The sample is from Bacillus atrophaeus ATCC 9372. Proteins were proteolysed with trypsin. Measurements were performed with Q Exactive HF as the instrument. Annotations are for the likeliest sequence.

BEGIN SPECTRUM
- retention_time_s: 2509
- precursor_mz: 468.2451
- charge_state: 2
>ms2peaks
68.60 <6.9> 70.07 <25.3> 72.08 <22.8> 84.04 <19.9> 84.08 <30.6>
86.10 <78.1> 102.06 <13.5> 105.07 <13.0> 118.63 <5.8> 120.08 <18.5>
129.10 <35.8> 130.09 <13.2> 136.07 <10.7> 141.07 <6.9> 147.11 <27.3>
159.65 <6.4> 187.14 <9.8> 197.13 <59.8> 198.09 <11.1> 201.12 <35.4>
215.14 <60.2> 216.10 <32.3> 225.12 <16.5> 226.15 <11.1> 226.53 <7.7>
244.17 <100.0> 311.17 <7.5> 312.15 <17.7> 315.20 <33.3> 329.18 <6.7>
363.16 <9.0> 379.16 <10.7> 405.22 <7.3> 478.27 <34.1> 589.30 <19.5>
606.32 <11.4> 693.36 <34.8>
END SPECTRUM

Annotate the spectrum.
y1: 147.11
y2: 244.17
y3: 315.20
y4: 478.27
y5: 606.32
y6: 693.36
y1-H2O: 129.10
y1-NH3: 130.09
y2-H2O: 226.15
y5-NH3: 589.30
b2-H2O: 225.12
b3-H2O: 312.15
a1: 102.06
a2: 215.14
internal SQ-H2O: 198.09
internal LS: 201.12
internal SQ: 216.10
internal LSQ-H2O: 311.17
internal LSQ: 329.18
internal QYA: 363.16
internal SQY: 379.16
imm(P): 70.07
imm(E-H2O): 84.04
imm(K-NH3): 84.08
imm(L/I): 86.10
imm(Y): 136.07

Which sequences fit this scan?
ELSQYAPK
Conf.: 0.99
Other contenders: none close

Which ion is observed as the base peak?
m/z 244.17 is due to y2, that is, the last 2 residues (PK), charge 1+.

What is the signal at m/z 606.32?
m/z 606.32 is labelled y5, which refers to the last 5 residues (QYAPK), charge 1+.

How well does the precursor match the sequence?
With a calculated m/z of 468.2453, the error comes to -0.4 ppm.